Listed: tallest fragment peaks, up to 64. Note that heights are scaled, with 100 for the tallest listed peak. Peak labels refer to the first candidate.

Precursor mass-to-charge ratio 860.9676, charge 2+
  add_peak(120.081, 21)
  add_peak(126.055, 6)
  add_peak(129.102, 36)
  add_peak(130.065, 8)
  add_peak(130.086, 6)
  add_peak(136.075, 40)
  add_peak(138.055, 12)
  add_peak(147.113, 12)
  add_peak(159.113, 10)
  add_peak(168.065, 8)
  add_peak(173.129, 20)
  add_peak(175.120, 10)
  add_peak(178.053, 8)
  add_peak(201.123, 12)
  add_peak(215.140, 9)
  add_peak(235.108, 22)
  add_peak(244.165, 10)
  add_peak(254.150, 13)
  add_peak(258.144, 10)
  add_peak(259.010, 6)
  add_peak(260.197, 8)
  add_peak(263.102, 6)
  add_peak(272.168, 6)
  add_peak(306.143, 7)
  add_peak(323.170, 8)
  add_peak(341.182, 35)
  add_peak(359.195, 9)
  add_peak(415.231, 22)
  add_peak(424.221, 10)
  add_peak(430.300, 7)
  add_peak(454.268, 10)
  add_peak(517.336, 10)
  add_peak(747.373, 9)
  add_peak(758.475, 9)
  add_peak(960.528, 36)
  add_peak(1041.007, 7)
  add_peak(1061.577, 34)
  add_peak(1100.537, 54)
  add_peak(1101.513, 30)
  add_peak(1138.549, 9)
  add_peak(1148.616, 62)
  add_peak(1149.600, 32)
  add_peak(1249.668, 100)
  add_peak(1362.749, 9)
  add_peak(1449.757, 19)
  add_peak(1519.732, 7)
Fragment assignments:
m/z 147.113: y1 +K
m/z 260.197: y2 +I
m/z 430.300: y4 +GI
m/z 517.336: y5 +S
m/z 758.475: y7 +LQ
m/z 960.528: y9 +SD
m/z 1061.577: y10 +T
m/z 1148.616: y11 +S
m/z 1249.668: y12 +T
m/z 1362.749: y13 +L
m/z 1449.757: y14 +S
m/z 359.195: b4
m/z 129.102: y1-H2O
m/z 130.086: y1-NH3
m/z 254.150: b3-H2O
m/z 341.182: b4-H2O
m/z 454.268: b5-H2O
m/z 244.165: a3
m/z 173.129: internal LS-CO
m/z 201.123: internal LS
m/z 215.140: internal TL
m/z 258.144: internal SGI
Ranked matches:
#1 GTLSLTSTSDLQSGIIK (prob. 99%)
Modified residues: none
Monoisotopic mass: 1719.9254 Da
Backbone bonds with an ion: 11 of 16
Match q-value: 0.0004
Neutral mass: 1719.921 Da
Cleavage: one end was not made by the enzyme

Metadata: Sample organism: Homo sapiens. Sample details: material: depleted plasma; treatment: adalimumab; clinical group: axial spondyloarthritis, non-responder. Digestion enzyme: trypsin. MS instrument: Q Exactive HF.